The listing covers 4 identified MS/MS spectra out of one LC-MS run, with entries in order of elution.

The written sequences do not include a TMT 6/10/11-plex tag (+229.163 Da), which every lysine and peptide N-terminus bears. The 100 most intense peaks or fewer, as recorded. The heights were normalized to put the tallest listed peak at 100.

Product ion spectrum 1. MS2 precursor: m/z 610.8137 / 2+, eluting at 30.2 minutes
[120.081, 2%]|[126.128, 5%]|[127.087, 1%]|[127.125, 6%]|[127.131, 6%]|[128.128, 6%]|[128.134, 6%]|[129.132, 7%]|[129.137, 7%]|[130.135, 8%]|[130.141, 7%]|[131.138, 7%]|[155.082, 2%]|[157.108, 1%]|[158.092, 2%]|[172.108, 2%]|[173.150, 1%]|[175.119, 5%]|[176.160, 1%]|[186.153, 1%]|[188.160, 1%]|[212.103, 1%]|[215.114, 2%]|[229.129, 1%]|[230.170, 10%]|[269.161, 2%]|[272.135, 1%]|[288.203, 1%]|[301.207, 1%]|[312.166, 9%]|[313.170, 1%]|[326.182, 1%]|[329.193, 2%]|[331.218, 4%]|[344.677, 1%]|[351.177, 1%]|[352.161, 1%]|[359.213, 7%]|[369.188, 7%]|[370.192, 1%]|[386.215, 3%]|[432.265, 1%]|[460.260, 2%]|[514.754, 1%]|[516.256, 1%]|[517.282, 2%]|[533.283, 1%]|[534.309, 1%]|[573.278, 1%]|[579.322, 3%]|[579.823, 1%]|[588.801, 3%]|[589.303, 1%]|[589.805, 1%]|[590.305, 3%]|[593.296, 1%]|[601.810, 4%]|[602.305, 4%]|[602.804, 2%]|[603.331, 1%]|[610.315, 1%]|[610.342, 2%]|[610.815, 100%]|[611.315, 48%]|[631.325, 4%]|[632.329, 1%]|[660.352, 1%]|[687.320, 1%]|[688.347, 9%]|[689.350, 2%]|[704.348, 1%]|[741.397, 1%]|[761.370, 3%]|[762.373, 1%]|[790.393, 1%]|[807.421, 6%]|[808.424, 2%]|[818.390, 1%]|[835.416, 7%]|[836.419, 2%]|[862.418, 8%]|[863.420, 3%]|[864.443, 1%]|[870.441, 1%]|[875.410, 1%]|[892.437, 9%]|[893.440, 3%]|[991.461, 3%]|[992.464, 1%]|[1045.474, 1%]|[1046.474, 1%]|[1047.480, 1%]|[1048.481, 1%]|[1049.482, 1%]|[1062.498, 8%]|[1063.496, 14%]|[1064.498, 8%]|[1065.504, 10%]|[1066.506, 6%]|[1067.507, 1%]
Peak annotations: 120.08 -> Imm-F; 126.13 -> reporter ion; 127.09 -> internal GP-CO; 127.13 -> reporter ion; 127.13 -> reporter ion; 128.13 -> reporter ion; 128.13 -> reporter ion; 129.13 -> reporter ion; 129.14 -> reporter ion; 130.14 -> reporter ion; 130.14 -> reporter ion; 131.14 -> reporter ion; 155.08 -> internal GP; 157.11 -> y1-H2O; 158.09 -> y1-NH3; 175.12 -> y1; 212.10 -> internal GPG; 215.11 -> y2-NH3; 230.17 -> intact tag; 312.17 -> y3-NH3; 313.17 -> y3-NH3 13C; 329.19 -> y3; 331.22 -> a1; 359.21 -> b1; 369.19 -> y4-NH3; 370.19 -> y4-NH3 13C; 386.22 -> y4; 432.27 -> a2; 460.26 -> b2; 516.26 -> y5-NH3; 517.28 -> b3; 533.28 -> y5; 573.28 -> y6-NH3; 590.31 -> y6; 601.81 -> parent-H2O 2+; 602.31 -> parent-NH3 2+; 602.80 -> parent-NH3 2+ 13C; 603.33 -> a4; 610.82 -> parent 2+; 611.32 -> parent 2+ 13C; 631.33 -> b4; 632.33 -> b4 13C; 660.35 -> a5; 687.32 -> y7-NH3; 688.35 -> b5; 689.35 -> b5 13C; 704.35 -> y7; 761.37 -> y8; 762.37 -> y8 13C; 807.42 -> a6; 808.42 -> a6 13C; 818.39 -> b6-NH3; 835.42 -> b6; 836.42 -> b6 13C; 862.42 -> y9; 863.42 -> y9 13C; 864.44 -> a7; 875.41 -> b7-NH3; 892.44 -> b7; 893.44 -> b7 13C
Interpretation: ETGNGFGPGR
Chance of being right: 0.99
PTMs: only the fixed ones
Calculated mass: 1219.6148 Da
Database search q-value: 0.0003
Observed mass: 1219.613 Da

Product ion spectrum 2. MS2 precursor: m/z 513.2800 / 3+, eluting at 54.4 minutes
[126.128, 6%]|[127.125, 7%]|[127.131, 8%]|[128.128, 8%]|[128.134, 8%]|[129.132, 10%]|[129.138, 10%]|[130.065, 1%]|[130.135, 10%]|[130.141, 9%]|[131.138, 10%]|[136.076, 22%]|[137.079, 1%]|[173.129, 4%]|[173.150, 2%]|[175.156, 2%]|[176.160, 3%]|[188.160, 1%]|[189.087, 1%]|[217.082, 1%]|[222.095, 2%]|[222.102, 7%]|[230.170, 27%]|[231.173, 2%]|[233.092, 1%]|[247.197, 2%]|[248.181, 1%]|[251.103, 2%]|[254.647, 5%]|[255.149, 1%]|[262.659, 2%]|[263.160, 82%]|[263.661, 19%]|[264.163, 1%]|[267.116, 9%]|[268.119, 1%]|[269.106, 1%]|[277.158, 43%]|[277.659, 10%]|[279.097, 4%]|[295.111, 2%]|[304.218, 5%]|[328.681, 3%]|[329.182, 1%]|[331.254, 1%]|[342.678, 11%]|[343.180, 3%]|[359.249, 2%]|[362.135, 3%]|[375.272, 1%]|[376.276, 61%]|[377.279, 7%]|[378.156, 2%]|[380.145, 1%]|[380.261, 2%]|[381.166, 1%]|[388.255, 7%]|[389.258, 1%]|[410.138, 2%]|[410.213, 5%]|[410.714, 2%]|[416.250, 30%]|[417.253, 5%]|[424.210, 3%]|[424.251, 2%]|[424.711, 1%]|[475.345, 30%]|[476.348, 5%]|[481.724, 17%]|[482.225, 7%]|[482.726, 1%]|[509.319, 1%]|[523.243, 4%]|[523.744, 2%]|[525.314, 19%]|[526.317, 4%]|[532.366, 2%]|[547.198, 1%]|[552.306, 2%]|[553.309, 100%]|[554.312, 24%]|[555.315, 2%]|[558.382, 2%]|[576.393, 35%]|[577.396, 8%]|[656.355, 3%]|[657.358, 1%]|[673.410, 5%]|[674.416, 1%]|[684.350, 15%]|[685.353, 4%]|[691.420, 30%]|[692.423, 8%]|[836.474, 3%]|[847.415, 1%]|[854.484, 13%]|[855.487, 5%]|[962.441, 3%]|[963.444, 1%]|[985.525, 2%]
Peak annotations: 126.13 -> reporter ion; 127.13 -> reporter ion; 127.13 -> reporter ion; 128.13 -> reporter ion; 128.13 -> reporter ion; 129.13 -> reporter ion; 129.14 -> reporter ion; 130.14 -> reporter ion; 130.14 -> reporter ion; 131.14 -> reporter ion; 136.08 -> Imm-Y; 137.08 -> Imm-Y 13C; 189.09 -> internal DT-CO; 217.08 -> internal DT; 230.17 -> intact tag; 231.17 -> intact tag 13C; 251.10 -> internal YD-CO; 267.12 -> internal MY-CO; 268.12 -> internal MY-CO 13C; 269.11 -> internal HM; 277.16 -> b2 2+; 277.66 -> b2 2+ 13C; 279.10 -> internal YD; 295.11 -> internal MY; 329.18 -> y6 3+; 342.68 -> b3 2+; 343.18 -> b3 2+ 13C; 359.25 -> y1-NH3; 362.14 -> internal YDT-H2O; 376.28 -> y1; 377.28 -> y1 13C; 380.15 -> internal YDT; 388.26 -> a1; 389.26 -> a1 13C; 410.14 -> internal MYD; 416.25 -> b1; 417.25 -> b1 13C; 424.21 -> b4 2+; 424.71 -> b4 2+ 13C; 475.35 -> y2; 476.35 -> y2 13C; 481.72 -> b5 2+; 482.23 -> b5 2+ 13C; 482.73 -> b5 2+ 13C2; 523.24 -> b6-H2O 2+; 523.74 -> b6-H2O 2+ 13C; 525.31 -> a2; 526.32 -> a2 13C; 547.20 -> internal HMYD; 553.31 -> b2; 554.31 -> b2 13C; 555.32 -> b2 13C2; 558.38 -> y3-H2O; 576.39 -> y3; 577.40 -> y3 13C; 656.36 -> a3; 657.36 -> a3 13C; 673.41 -> y4-H2O; 674.42 -> y4-H2O 13C; 684.35 -> b3; 685.35 -> b3 13C; 691.42 -> y4; 692.42 -> y4 13C; 836.47 -> y5-H2O; 847.42 -> b4; 854.48 -> y5; 855.49 -> y5 13C; 962.44 -> b5; 963.44 -> b5 13C; 985.53 -> y6
Interpretation: WHMYDTVK
Chance of being right: 0.99
PTMs: only the fixed ones
Calculated mass: 1536.8165 Da
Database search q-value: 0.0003
Observed mass: 1536.818 Da

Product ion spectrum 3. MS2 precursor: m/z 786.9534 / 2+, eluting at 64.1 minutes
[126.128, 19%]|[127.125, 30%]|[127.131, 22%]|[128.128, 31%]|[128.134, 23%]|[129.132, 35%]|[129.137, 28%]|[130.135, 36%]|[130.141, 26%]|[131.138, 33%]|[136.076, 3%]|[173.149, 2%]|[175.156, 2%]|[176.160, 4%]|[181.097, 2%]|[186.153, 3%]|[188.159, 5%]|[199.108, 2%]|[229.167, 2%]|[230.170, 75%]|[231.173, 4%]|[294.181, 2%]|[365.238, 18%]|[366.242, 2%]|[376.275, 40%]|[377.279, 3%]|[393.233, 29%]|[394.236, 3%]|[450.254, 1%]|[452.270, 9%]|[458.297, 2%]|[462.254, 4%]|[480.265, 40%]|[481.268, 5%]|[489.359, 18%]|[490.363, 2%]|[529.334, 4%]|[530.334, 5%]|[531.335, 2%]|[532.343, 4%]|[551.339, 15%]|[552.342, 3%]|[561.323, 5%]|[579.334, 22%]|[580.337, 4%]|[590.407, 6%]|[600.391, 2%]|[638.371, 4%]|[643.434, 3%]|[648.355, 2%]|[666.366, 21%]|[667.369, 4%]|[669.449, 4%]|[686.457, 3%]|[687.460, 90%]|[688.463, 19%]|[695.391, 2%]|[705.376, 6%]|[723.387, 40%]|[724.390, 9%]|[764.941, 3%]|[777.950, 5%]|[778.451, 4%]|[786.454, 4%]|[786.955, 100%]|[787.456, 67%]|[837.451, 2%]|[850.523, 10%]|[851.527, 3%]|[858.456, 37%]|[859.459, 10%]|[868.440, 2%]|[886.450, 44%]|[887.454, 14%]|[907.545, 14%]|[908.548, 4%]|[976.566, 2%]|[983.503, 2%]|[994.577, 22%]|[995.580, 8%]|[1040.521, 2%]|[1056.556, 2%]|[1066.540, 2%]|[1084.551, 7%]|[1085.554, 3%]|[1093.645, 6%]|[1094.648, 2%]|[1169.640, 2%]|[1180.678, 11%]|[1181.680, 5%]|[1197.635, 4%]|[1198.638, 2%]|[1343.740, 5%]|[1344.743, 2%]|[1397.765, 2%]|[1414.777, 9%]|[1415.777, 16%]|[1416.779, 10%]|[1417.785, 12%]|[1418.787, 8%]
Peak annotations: 126.13 -> reporter ion; 127.13 -> reporter ion; 127.13 -> reporter ion; 128.13 -> reporter ion; 128.13 -> reporter ion; 129.13 -> reporter ion; 129.14 -> reporter ion; 130.14 -> reporter ion; 130.14 -> reporter ion; 131.14 -> reporter ion; 136.08 -> Imm-Y; 181.10 -> internal PT-H2O; 199.11 -> internal PT; 230.17 -> intact tag; 231.17 -> intact tag 13C; 365.24 -> a1; 366.24 -> a1 13C; 376.28 -> y1; 377.28 -> y1 13C; 393.23 -> b1; 394.24 -> b1 13C; 452.27 -> a2; 462.25 -> b2-H2O; 480.27 -> b2; 481.27 -> b2 13C; 489.36 -> y2; 490.36 -> y2 13C; 551.34 -> a3; 552.34 -> a3 13C; 561.32 -> b3-H2O; 579.33 -> b3; 580.34 -> b3 13C; 590.41 -> y3; 638.37 -> a4; 648.36 -> b4-H2O; 666.37 -> b4; 667.37 -> b4 13C; 669.45 -> y4-H2O; 687.46 -> y4; 688.46 -> y4 13C; 695.39 -> a5; 705.38 -> b5-H2O; 723.39 -> b5; 724.39 -> b5 13C; 777.95 -> parent-H2O 2+; 778.45 -> parent-H2O 2+ 13C; 786.96 -> parent 2+; 787.46 -> parent 2+ 13C; 850.52 -> y5; 851.53 -> y5 13C; 858.46 -> a6; 859.46 -> a6 13C; 868.44 -> b6-H2O; 886.45 -> b6; 887.45 -> b6 13C; 907.55 -> y6; 908.55 -> y6 13C; 976.57 -> y7-H2O; 983.50 -> b7; 994.58 -> y7; 995.58 -> y7 13C; 1056.56 -> a8; 1066.54 -> b8-H2O; 1084.55 -> b8; 1085.55 -> b8 13C; 1093.65 -> y8; 1094.65 -> y8 13C; 1169.64 -> a9; 1180.68 -> y9; 1181.68 -> y9 13C; 1197.64 -> b9; 1198.64 -> b9 13C
Interpretation: YSVSGYPTLK
Chance of being right: 0.99
PTMs: only the fixed ones
Calculated mass: 1571.8965 Da
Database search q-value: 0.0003
Observed mass: 1571.892 Da

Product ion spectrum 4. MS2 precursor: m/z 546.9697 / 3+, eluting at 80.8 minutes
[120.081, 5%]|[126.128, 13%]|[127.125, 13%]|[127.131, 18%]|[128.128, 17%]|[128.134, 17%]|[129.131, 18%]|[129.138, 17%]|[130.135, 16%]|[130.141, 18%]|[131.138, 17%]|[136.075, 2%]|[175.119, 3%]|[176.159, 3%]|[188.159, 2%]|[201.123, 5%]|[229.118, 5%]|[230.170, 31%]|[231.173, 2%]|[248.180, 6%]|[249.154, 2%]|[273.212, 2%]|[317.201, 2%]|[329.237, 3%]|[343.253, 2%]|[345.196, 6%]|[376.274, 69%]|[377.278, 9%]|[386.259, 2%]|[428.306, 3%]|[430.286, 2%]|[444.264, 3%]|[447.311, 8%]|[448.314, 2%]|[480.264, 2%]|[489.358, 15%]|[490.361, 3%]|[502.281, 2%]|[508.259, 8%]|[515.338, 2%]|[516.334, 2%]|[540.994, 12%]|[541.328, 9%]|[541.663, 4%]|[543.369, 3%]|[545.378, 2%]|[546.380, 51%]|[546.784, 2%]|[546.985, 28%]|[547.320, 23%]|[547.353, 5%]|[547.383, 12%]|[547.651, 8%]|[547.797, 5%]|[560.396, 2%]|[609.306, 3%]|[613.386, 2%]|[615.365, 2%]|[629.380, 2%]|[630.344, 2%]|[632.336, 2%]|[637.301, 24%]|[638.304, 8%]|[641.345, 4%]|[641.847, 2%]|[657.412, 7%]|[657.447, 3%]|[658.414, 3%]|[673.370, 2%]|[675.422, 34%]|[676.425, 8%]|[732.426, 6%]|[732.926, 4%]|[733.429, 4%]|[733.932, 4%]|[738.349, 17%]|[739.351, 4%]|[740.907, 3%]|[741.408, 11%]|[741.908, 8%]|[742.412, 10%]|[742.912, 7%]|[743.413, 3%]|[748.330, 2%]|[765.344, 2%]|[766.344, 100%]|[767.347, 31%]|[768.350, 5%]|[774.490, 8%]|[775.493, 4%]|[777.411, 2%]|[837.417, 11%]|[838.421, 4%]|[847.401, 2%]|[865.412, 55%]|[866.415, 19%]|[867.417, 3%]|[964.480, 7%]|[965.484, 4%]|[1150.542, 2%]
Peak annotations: 126.13 -> reporter ion; 127.13 -> reporter ion; 127.13 -> reporter ion; 128.13 -> reporter ion; 128.13 -> reporter ion; 129.13 -> reporter ion; 129.14 -> reporter ion; 130.14 -> reporter ion; 130.14 -> reporter ion; 131.14 -> reporter ion; 136.08 -> Imm-Y; 201.12 -> internal EV-CO; 229.12 -> internal EV; 230.17 -> intact tag; 231.17 -> intact tag 13C; 317.20 -> a1; 345.20 -> b1; 376.27 -> y1; 377.28 -> y1 13C; 480.26 -> a2; 489.36 -> y2; 490.36 -> y2 13C; 508.26 -> b2; 609.31 -> a3; 637.30 -> b3; 638.30 -> b3 13C; 657.41 -> y4-H2O; 658.41 -> y4-H2O 13C; 675.42 -> y4; 676.43 -> y4 13C; 738.35 -> a4; 739.35 -> a4 13C; 748.33 -> b4-H2O; 766.34 -> b4; 767.35 -> b4 13C; 768.35 -> b4 13C2; 774.49 -> y5; 775.49 -> y5 13C; 837.42 -> a5; 838.42 -> a5 13C; 847.40 -> b5-H2O; 865.41 -> b5; 866.42 -> b5 13C; 867.42 -> b5 13C2; 964.48 -> b6; 965.48 -> b6 13C; 1150.54 -> b8
Interpretation: DYEEVVEGLK
Chance of being right: 0.99
PTMs: only the fixed ones
Calculated mass: 1637.8918 Da
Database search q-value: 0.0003
Observed mass: 1637.887 Da

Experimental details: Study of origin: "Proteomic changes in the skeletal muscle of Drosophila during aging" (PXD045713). Species of origin: Drosophila melanogaster. Sample details: run type: fraction series; strain: w1118; material: thorax (skeletal muscle), male; mixed conditions: age 1 week and 8 weeks; fraction: 4. Digested with trypsin. Note that the data were acquired on Orbitrap Fusion with HCD fragmentation.